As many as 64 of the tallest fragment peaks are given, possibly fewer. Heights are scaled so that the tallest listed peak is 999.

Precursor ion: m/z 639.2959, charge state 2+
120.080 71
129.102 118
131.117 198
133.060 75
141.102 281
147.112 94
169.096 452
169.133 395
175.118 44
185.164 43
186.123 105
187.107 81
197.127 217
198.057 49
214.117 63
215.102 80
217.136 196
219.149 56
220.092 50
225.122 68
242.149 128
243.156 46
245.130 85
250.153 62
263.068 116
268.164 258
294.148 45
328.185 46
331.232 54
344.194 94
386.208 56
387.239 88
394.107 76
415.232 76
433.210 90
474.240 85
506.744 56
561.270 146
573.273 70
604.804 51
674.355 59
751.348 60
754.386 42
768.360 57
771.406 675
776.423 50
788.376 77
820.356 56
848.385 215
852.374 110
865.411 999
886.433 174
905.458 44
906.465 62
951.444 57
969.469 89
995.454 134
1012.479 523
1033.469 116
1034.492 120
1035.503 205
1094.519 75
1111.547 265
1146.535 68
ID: LMM(+15.99)DPLSGQNR
Certainty: 0.99
Mods: oxidation on M3; Explained intensity: 20%; Taxon: Homo sapiens; Residues whose order the peaks leave open: L1-M2, G8-N10
What each peak is:
y7+: 771.41
a2+: 217.14
y8+: 886.43
y5+: 561.27
y9+: 1033.47
y9-CH4SO+: 969.47
y4+: 474.24
b2+: 245.13
y6+: 674.36
y7++: 386.21
y1+: 175.12
y7-NH3+: 754.39

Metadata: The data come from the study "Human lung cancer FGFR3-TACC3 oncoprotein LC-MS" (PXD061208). Origin (species): Homo sapiens. Sample conditions: strain: A549; material: cell lysate immunoprecipitate; genotype: FGFR3 overexpression; extract: anti-FLAG immunoprecipitation. Proteolysis was carried out with trypsin. Which instrument and fragmentation? Orbitrap Exploris 480 and HCD.